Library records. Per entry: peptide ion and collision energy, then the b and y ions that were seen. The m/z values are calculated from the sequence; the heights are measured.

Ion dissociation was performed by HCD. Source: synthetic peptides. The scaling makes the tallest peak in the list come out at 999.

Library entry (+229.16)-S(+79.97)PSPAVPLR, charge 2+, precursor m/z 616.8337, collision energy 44
175.119 999 y1+
288.203 40 y2+
326.711 40 y6++
385.256 490 y3+
397.169 320 b1+
484.324 90 y4+
555.361 50 y5+
581.253 30 b3+
652.414 360 y6+
739.446 140 y7+
749.343 90 b5+
836.499 579 y8+
848.412 30 b6+

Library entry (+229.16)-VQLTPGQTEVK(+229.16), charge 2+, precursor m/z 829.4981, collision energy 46
329.239 739 b1+
376.276 310 y1+
457.297 999 b2+
475.344 180 y2+
570.381 250 b3+
604.387 60 y3+
671.429 130 b4+
705.434 60 y4+
825.503 10 b6+
833.493 10 y5+
890.514 30 y6+
987.567 60 y7+

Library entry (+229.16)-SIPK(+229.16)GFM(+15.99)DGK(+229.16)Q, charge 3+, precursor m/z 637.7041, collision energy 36
317.202 571 b1+
430.286 714 b2+
442.802 143 b4++
544.847 285 b6++
561.356 999 y3+
675.878 285 b8++
676.383 285 y4+
741.413 285 y9++

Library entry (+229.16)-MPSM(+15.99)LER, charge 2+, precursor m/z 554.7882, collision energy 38
175.119 999 y1+
304.162 40 y2+
361.211 909 b1+
374.687 10 y6++
417.246 60 y3+
458.263 40 b2+
545.295 160 b3+
692.331 130 b4+
748.366 100 y6+
805.415 40 b5+
934.458 40 b6+

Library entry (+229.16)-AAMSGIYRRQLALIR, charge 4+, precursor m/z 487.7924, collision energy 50
175.119 709 y1+
288.203 80 y2+
301.207 709 b1+
372.244 999 b2+
401.287 80 y3+
412.568 30 b9+++
455.254 10 b10+++
472.324 120 y4+
503.285 180 b3+
540.297 20 b8++
585.408 60 y5+
590.317 100 b4+
618.348 30 b9++
647.338 120 b5+
682.377 10 b10++
713.467 50 y6+
723.439 10 y12++
738.919 10 b11++
760.422 20 b6+

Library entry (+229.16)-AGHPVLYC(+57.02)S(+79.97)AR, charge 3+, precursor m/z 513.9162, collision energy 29
175.119 100 y1+
246.156 130 y2+
248.147 110 b3++
296.674 140 b4++
301.207 20 b1+
346.208 519 b5++
358.229 90 b2+
402.750 250 b6++
484.282 50 b7++
495.288 999 b3+
523.230 110 y8++
573.185 20 y4+
592.340 20 b4+
691.409 60 b5+
736.248 70 y5+
849.332 150 y6+

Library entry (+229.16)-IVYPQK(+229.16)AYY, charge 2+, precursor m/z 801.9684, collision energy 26
343.254 509 b1+
442.323 470 b2+
499.779 30 y6++
581.311 30 y7++
594.381 250 b6++
605.386 639 b3+
629.900 500 b7++
711.431 779 b8++
773.440 80 y4+
830.497 50 b5+
901.498 40 y5+
998.551 999 y6+
1161.614 589 y7+
1260.683 609 y8+

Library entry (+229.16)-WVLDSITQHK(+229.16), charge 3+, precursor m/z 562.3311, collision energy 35
257.171 609 y2++
371.724 210 y4++
376.276 999 y1+
416.250 150 b1+
471.782 130 y6++
513.335 889 y2+
515.318 360 b2+
628.402 190 b3+
641.393 220 y3+
742.441 340 y4+
743.429 879 b4+
830.461 949 b5+
943.545 220 b6+
1044.593 150 b7+
1172.651 70 b8+

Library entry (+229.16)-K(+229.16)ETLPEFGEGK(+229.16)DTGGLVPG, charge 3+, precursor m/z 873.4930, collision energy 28
173.092 999 y2+
272.160 70 y3+
358.739 23 b2++
409.263 23 b3++
465.805 139 b4++
578.853 93 b6++
652.387 70 b7++
680.897 23 b8++
745.419 349 b9++
930.602 46 b4+
1010.072 46 b12++
1117.617 70 b15++
1174.159 302 b16++
1223.693 697 b17++

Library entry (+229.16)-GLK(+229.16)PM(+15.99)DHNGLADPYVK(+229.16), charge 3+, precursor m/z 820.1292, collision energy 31
287.192 20 b1+
376.276 200 y1+
379.270 40 b3++
400.276 20 b2+
475.344 70 y2+
558.828 280 b6++
627.357 50 b7++
638.407 40 y3+
671.869 40 y10++
684.379 90 b8++
712.890 90 b9++
735.460 999 y4+
757.534 70 b3+
769.432 120 b10++
804.950 90 b11++
850.487 120 y5+
862.464 460 b12++
921.524 120 y6+
1034.608 30 y7+
1042.056 20 b15++
1091.630 80 y8+
1116.649 40 b6+
1205.673 60 y9+
1342.732 100 y10+

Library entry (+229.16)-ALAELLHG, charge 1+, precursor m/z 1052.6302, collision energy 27
213.098 40 y2+
414.291 50 b2+
485.328 70 b3+
568.309 30 y5+
614.371 260 b4+
639.346 40 y6+
727.455 549 b5+
752.430 60 y7+
840.539 999 b6+
977.598 310 b7+

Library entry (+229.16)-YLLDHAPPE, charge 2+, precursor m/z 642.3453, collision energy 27
245.113 100 y2+
342.166 999 y3+
413.203 40 y4+
436.247 50 b5++
471.766 150 b6++
506.318 10 b2+
520.292 110 b7++
619.402 20 b3+
734.429 90 b4+
871.488 150 b5+
942.525 500 b6+

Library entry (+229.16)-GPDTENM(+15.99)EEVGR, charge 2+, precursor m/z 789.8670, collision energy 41
175.119 390 y1+
232.140 150 y2+
287.192 390 b1+
331.209 480 y3+
384.244 30 b2+
460.251 280 y4+
499.271 999 b3+
589.294 190 y5+
600.319 190 b4+
729.362 430 b5+
843.405 390 b6+
990.440 10 b7+
1080.463 20 y9+
1119.483 20 b8+
1248.525 10 b9+